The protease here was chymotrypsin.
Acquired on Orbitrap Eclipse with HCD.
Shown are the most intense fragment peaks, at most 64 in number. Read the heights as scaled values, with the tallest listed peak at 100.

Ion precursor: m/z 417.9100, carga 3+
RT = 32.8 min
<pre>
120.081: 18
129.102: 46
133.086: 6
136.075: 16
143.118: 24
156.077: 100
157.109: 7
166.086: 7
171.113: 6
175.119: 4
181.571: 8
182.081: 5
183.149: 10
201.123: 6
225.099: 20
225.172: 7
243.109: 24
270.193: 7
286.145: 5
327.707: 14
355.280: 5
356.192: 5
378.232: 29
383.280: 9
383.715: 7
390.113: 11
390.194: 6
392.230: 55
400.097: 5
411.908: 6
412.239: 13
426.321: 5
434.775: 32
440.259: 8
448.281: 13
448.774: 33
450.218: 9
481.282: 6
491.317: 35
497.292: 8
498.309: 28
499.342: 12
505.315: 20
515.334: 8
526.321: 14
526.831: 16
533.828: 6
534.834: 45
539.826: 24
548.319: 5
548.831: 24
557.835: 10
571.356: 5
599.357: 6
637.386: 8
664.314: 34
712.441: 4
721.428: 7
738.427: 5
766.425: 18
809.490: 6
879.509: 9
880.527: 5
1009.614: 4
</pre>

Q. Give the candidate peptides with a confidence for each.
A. RLIDREIISH (firm)

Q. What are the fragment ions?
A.
156.08: y1
201.12: internal IS
225.10: y2-H2O
243.11: y2
270.19: b2
327.71: b5^2+
355.28: a3
356.19: y3
383.28: b3
383.72: b6-NH3^2+
392.23: b6^2+
411.91: precursor-H2O^3+
412.24: precursor-NH3^3+
440.26: b7-NH3^2+
448.77: b7^2+
481.28: b4-NH3
498.31: b4
505.32: b8^2+
539.83: b9-H2O^2+
548.32: y9^2+
548.83: b9^2+
637.39: b5-NH3
766.43: b6-NH3
879.51: b7-NH3
1009.61: b8

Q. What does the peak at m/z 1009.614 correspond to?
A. m/z 1009.614 is b8: the first 8 residues (RLIDREII), charge 1+.